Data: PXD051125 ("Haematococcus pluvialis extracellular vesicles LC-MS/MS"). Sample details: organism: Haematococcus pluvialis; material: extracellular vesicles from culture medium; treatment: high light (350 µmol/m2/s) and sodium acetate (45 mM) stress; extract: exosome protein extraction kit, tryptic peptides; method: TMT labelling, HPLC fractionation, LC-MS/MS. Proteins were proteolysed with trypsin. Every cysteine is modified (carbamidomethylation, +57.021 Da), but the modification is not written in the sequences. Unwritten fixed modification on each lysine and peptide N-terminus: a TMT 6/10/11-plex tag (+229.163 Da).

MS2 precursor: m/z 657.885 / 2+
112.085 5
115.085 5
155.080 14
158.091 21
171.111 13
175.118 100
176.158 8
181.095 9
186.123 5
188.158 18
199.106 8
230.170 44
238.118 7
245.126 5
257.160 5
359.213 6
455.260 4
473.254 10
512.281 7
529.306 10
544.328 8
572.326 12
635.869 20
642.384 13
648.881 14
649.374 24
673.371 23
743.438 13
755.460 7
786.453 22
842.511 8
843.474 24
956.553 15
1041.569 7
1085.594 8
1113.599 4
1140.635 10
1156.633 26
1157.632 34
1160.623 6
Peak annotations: {"112.085": "immonium R-NH3", "155.080": "GP internal", "158.091": "y_1-NH3", "171.111": "LG internal", "175.118": "y_1", "181.095": "PT-H2O internal", "199.106": "PT internal", "230.170": "cleaved tag", "257.160": "y_2-NH3", "359.213": "b_1", "455.260": "y_4-NH3", "473.254": "b_2", "512.281": "y_5-NH3", "529.306": "y_5", "544.328": "a_3", "572.326": "b_3", "642.384": "y_6", "648.881": "parent-H2O^2", "649.374": "parent-NH3^2", "673.371": "b_4", "743.438": "y_7", "786.453": "b_5", "842.511": "y_8", "843.474": "b_6", "956.553": "y_9", "1041.569": "b_8", "1140.635": "b_9"}
Suggested sequence: ENVTLGPTVR
How sure: confident, 99%
Chemical formula: C54[13C]4H100N15[15N]O18
Calculated monoisotopic mass: 1313.7506 Da
Matched intensity: 75%
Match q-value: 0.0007
Measured neutral mass: 1313.755 Da
Residues whose order the peaks leave open: P7-T8